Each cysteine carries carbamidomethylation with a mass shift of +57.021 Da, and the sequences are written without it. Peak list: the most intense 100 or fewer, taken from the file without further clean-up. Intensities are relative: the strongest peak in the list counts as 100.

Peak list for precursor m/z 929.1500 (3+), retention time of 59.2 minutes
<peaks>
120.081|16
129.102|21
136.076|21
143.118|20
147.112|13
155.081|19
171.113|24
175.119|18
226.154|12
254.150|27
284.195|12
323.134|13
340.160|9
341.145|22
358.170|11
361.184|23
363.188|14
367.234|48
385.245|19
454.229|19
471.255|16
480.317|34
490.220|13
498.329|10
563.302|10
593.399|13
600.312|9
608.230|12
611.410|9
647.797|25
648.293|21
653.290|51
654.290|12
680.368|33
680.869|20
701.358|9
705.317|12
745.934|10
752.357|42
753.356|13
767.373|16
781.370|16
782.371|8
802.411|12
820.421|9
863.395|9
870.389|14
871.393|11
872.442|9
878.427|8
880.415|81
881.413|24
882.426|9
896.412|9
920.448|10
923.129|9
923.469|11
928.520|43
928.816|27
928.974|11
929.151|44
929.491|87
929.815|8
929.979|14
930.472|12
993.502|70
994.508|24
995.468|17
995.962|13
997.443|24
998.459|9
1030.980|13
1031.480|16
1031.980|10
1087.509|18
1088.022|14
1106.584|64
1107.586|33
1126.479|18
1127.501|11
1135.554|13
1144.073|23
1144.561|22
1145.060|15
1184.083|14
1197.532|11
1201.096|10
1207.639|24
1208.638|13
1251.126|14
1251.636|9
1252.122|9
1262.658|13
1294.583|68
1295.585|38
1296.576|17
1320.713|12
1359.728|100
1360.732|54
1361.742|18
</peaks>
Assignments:
- y1 +K, 147.112
- y3 +SE, 363.188
- y5 +SL, 563.302
- y7 +SM, 781.370
- y8 +D, 896.412
- y9 +T, 997.443
- y10 +E, 1126.479
- y11 +A, 1197.532
- y12 +P, 1294.583
- y12++, 647.797
- y18++, 995.468
- y19++ +A, 1030.980
- y20++ +L, 1087.509
- y21++ +L, 1144.073
- y23++ +TI, 1251.126
- b2 +AV, 171.113
- b3 +L, 284.195
- b4 +T, 385.245
- b5 +I, 498.329
- b6 +L, 611.410
- b14++, 745.934
- y1-H2O, 129.102
- y9-H2O++, 490.220
- y21-NH3++, 1135.554
- b4-H2O, 367.234
- b5-H2O, 480.317
- b6-H2O, 593.399
- a2, 143.118
- p-NH3+++, 923.129
- p+++, 928.816
- y12++ isotope, 648.293
- y7 isotope, 782.371
- p-NH3+++ isotope, 923.469
- p+++ isotope, 929.151
- p+++ 2nd isotope, 929.491
- y18++ isotope, 995.962
- y19++ isotope, 1031.480
- y19++ 2nd isotope, 1031.980
- y23++ isotope, 1251.636
- y12 isotope, 1295.585
First choice: AVLTILLAHKQSSQPAETDSMSLSEK at M+1
Estimated confidence: fairly high
PTMs: none
Calculated mass: 2783.4375 Da
Cleavages seen: 16 of 25
Precursor neutral mass: 2784.428 Da (M+1 peak)
Order not shown by the fragments: A1-V2, H9-Q14, S20-M21, S22-L23, S24-E25

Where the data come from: The biological material was derived from Homo sapiens. Digestion protease: trypsin. The peptide ions were fragmented by HCD.